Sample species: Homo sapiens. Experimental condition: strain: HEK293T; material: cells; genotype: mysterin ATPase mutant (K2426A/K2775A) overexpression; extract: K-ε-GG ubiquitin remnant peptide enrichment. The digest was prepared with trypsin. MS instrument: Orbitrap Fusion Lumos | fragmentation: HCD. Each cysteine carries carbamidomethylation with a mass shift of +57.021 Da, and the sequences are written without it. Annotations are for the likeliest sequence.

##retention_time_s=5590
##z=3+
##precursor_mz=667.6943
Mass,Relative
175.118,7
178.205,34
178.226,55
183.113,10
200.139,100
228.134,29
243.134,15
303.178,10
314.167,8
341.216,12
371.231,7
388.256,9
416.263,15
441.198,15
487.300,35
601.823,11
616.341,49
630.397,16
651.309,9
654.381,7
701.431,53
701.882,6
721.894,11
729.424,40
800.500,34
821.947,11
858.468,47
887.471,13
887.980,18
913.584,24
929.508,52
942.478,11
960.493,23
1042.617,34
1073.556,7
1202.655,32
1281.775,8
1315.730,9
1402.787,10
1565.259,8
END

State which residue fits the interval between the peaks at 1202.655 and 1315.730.
Gap: 113.075 | Match: leucine or isoleucine (L/I) | Residue mass: 113.084

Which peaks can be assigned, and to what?
388.256 (y3 +QLK), 630.397 (y4 +K[GG]), 701.431 (y5 +A), 800.500 (y6 +V), 913.584 (y7 +L), 1042.617 (y8 +E), 1202.655 (y9 +C), 601.823 (y9^2), 1315.730 (y10 +L), 1402.787 (y11 +S), 701.882 (y11^2), 887.471 (y14^2 +LEE), 228.134 (b2 +NI), 341.216 (b3 +L), 371.231 (y3-17), 200.139 (a2), 243.134 (int LE), 887.980 (y14^2 isotope)

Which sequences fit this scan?
NILEESLCELVAK[GG]QLK
Chance of being right: 98%
Alternatives: none

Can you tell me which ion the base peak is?
At m/z 200.139 the ion is a2, which denotes the first 2 residues (NI), charge 1+, minus CO.

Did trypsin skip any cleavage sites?
It has none.